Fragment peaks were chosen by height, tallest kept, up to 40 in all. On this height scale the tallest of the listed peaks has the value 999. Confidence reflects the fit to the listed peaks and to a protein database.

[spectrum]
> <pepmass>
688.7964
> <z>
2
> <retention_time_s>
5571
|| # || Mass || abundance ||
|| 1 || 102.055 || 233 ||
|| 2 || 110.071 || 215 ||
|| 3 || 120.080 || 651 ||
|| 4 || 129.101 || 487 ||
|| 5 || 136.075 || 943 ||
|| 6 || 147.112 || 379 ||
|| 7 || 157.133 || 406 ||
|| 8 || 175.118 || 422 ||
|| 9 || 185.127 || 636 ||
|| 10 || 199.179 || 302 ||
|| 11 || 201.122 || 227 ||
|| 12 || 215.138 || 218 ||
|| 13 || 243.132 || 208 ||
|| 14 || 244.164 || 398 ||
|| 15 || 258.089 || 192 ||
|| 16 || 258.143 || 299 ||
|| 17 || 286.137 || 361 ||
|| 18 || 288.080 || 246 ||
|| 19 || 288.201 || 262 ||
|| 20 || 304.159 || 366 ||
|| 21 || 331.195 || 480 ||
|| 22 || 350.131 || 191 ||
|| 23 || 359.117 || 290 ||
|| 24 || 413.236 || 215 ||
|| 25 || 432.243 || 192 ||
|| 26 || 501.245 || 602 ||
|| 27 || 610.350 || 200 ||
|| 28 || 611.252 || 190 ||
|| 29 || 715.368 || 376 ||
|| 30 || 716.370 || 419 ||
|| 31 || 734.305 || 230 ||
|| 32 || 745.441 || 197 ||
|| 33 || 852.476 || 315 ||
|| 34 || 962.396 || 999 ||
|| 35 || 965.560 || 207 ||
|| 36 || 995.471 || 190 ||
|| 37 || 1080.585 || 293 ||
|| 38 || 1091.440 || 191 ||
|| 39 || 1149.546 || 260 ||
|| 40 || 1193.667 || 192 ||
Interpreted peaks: imm(E) (102.055), y1 (175.118), a3 (258.143), b3 (286.137), y2 (304.159), y5 (734.305), y7 (962.396), y8 (1091.440)
Suggested sequence: DGIEPMWEDER (firm)
Molecular formula: C58H85N15O22S
Calculated monoisotopic mass: 1375.5714 Da
Error: +4.9 ppm
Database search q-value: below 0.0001
Protein's organism: Sparus aurata
Probable co-eluting peptide: LALDIEIATYKK/2 at m/z 689.40, with y1 (147.112), b2 (185.127), b4 (413.236), y5 (610.350), y7 (852.476), y8 (965.560), y9 (1080.585), y10 (1193.667)

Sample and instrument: Origin (species): Sparus aurata. Sample details: material: skin mucus; treatment: repeated net-handling. Cleaved with trypsin. MS/MS acquired on Q Exactive.